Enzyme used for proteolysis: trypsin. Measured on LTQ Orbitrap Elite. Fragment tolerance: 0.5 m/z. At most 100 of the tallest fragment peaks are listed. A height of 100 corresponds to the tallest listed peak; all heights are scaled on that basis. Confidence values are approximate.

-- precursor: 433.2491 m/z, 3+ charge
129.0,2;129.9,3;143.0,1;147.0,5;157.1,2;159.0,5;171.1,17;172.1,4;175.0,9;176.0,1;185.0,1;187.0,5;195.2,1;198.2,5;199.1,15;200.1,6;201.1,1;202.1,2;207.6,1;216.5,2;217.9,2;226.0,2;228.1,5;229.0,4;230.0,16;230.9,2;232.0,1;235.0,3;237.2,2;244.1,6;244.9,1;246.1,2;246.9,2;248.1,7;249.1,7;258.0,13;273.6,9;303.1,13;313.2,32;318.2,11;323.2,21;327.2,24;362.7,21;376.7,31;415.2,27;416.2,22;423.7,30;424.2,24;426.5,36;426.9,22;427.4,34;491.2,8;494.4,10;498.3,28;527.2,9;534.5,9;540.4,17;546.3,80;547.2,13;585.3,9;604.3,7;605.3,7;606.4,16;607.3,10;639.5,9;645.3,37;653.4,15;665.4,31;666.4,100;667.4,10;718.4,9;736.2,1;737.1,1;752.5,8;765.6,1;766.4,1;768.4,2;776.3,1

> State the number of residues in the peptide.
It contains 12 residues.

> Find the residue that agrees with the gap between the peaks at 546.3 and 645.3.
Peak-to-peak difference 99.0; matches valine (V), residue mass 99.1.

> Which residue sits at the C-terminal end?
That is arginine (R).

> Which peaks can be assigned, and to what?
175.0 y1 +R, 246.1 y2 +A, 303.1 y3 +G, 546.3 y5 +DQ, 273.6 y5^2, 645.3 y6 +V, 415.2 y8^2 +AL, 171.1 b3^2 +ALR, 540.4 b5 +QA, 653.4 b6 +L, 327.2 b6^2, 752.5 b7 +V, 376.7 b7^2, 498.3 b9^2 +DQ, 527.2 b10^2 +G, 228.1 y2-H2O, 318.2 b6-H2O^2, 313.2 a3, 323.2 y6^2 or b3-H2O, 547.2 y5 isotope

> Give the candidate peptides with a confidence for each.
ALRQALVDQGAR
Assignment confidence: 99%
Alternatives: nothing close

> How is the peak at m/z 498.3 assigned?
m/z: 498.3 | Ion: b9^2 | Description: the first 9 residues (ALRQALVDQ), charge 2+